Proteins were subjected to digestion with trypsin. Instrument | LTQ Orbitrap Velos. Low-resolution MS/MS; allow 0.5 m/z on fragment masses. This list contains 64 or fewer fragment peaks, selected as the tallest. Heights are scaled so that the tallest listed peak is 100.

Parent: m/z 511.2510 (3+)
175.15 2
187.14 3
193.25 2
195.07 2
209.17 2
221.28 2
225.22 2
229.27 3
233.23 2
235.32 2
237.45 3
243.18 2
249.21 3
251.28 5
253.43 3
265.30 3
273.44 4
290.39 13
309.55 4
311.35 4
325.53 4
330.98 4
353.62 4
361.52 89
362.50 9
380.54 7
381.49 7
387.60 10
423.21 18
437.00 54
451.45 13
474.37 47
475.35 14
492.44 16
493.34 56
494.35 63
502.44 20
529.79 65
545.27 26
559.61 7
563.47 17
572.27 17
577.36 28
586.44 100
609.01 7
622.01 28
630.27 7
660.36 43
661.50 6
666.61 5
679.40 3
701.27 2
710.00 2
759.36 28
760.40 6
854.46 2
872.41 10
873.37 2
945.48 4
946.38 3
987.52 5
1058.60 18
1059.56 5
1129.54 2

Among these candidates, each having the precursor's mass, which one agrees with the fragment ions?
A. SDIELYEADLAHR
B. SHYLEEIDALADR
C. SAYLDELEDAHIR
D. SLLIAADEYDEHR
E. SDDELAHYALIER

Candidate B. b and y ions that find a matching peak: 3 for A, 26 for B, 2 for C, 4 for D and 5 for E.

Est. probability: 0.99
Fragment matches:
  175.15 y1
  290.39 y2
  361.52 y3
  474.37 y4
  545.27 y5
  660.36 y6
  330.98 y6^2
  387.60 y7^2
  225.22 b2
  251.28 b4^2
  630.27 b5
  759.36 b6
  872.41 b7
  437.00 b7^2
  987.52 b8
  494.35 b8^2
  1058.60 b9
  529.79 b9^2
  586.44 b10^2
  622.01 b11^2
  679.40 b12^2
  854.46 b7-H2O
  577.36 b10-H2O^2
  362.50 y3 iso1
  475.35 y4 iso1
  661.50 y6 iso1
  760.40 b6 iso1
  873.37 b7 iso1
  1059.56 b9 iso1